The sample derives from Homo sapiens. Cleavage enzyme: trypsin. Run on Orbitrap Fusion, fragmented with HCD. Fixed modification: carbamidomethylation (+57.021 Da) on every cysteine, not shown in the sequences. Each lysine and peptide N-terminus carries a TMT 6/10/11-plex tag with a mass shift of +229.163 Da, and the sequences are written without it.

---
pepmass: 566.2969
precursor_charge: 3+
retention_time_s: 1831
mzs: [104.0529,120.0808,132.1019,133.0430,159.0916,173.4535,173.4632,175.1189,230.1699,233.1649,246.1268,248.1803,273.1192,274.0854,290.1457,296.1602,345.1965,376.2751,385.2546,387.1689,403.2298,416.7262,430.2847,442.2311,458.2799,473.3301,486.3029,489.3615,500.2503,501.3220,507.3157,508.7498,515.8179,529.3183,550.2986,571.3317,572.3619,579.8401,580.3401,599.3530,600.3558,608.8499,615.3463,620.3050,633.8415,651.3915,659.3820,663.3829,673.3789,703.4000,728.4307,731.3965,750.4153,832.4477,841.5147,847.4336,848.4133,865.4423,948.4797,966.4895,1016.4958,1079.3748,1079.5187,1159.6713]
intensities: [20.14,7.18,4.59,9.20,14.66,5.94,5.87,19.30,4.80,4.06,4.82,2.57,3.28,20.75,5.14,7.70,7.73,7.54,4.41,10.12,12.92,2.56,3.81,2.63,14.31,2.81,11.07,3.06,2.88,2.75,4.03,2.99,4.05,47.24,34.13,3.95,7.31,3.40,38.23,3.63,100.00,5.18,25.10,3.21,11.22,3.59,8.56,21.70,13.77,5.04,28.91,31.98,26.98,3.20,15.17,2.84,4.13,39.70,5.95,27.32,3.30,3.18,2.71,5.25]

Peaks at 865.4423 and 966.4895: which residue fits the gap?
They sit 101.0472 apart, and that matches threonine (T) (residue mass 101.0477).

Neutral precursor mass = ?
A neutral mass of 1695.869 Da follows from (m/z − 1.00728) × 3.

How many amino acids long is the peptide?
It contains 13 residues.

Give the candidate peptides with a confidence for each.
DIAAMTN[+0.9840]SLFIDR
Confidence: 0.99
Next best: nothing close

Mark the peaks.
104.0529 [M immonium] | 120.0808 [F immonium] | 175.1189 [y1] | 230.1699 [whole tag] | 273.1192 [y2-NH3] | 290.1457 [y2] | 345.1965 [b1] | 403.2298 [y3] | 430.2847 [a2] | 458.2799 [b2] | 501.3220 [a3] | 529.3183 [b3] | 550.2986 [y4] | 572.3619 [a4] | 600.3558 [b4] | 620.3050 [y11++] | 663.3829 [y5] | 703.4000 [a5] | 731.3965 [b5] | 750.4153 [y6] | 832.4477 [b6] | 847.4336 [y7-H2O] | 848.4133 [y7-NH3] | 865.4423 [y7] | 948.4797 [y8-H2O] | 966.4895 [y8] | 1016.4958 [b8-H2O] | 1079.5187 [y9-H2O]

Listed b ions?
b1, b2, b3, b4, b5 and b6.

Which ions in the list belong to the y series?
y1, y2, y3, y4, y5, y6, y7, y8 and y11.

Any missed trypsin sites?
None.

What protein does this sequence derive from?
Tektin-4 (TEKT4, Q8WW24), residues 403 to 415.